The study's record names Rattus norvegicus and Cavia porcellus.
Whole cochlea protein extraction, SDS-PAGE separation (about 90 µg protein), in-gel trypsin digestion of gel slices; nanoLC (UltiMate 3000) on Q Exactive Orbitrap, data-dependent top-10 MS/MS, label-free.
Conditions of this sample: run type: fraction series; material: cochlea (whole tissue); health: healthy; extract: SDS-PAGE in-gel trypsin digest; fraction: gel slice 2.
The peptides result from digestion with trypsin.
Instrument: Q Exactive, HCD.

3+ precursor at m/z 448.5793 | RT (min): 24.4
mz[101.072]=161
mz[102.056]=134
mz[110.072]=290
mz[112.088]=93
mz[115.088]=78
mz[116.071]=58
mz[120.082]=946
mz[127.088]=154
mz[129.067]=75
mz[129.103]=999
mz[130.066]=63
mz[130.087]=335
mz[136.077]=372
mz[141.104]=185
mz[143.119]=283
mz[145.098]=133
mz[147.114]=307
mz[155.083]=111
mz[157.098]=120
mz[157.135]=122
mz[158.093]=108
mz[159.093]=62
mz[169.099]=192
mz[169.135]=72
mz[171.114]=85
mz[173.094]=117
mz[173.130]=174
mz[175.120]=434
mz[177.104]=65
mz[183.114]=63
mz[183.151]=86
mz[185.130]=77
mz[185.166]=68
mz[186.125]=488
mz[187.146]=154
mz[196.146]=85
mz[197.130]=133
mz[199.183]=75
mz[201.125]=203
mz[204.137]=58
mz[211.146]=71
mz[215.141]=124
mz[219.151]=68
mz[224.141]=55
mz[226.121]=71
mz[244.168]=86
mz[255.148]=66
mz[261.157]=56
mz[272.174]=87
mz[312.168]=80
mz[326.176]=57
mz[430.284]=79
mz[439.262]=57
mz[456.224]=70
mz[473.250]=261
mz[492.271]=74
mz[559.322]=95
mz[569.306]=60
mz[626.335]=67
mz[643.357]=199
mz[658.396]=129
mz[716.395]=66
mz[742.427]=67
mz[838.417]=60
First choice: NVFGPIRDSPNK
Assignment confidence: 90%
PTMs: none
Chemical formula: C59H94N18O18
Theoretical neutral mass: 1342.6993 Da
Explained intensity: 34%
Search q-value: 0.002
Protein: Cochlin (Coch, A0ABK0LJ20)
Organism: Rattus norvegicus
Precursor neutral mass: 1342.716 Da
Stretches of unproven order: N1-F3, G4-P10
Annotated peaks: 129.10 y1-H2O, 120.08 immonium F, 186.13 a2, 130.09 y1-NH3, 147.11 y1, 112.09 immonium R-NH3, 492.27 y9++, 569.31 int(PIRDS), 261.16 y2